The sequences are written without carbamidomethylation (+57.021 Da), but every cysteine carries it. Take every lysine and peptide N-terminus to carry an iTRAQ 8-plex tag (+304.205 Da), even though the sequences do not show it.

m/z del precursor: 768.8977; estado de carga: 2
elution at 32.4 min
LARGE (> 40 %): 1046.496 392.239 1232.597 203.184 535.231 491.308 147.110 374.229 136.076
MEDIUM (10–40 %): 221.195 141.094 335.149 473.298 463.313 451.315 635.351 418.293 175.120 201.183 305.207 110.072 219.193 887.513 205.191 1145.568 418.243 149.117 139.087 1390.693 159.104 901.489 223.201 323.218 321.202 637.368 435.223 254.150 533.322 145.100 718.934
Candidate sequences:
#1 SVPIVSDAECR, probability 0.99
Mods: only the fixed ones
Backbone bonds with an ion: 5 of 10
Precursor neutral mass: 1535.781 Da
Termini: one end was not made by the enzyme
Residues the ladder does not order: P3-D7, A8-E9
Ion assignments: y1+ at 175.12; y2+ at 335.15; b1+ at 392.24; a2+ at 463.31; b2-H2O+ at 473.30; b2+ at 491.31; y4+ at 535.23; y9+ at 1046.50; y10+ at 1145.57

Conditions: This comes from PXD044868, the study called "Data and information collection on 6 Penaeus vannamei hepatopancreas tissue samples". Taxon: Penaeus vannamei. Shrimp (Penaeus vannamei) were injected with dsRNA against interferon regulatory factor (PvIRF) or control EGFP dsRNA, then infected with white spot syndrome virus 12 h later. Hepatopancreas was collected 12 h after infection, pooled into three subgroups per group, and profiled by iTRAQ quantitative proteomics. Recorded for this sample: material: hepatopancreas; treatment: white spot syndrome virus infection; time: 12 h post infection. Cleavage enzyme: trypsin. Measurements were performed with Q Exactive HF as the instrument.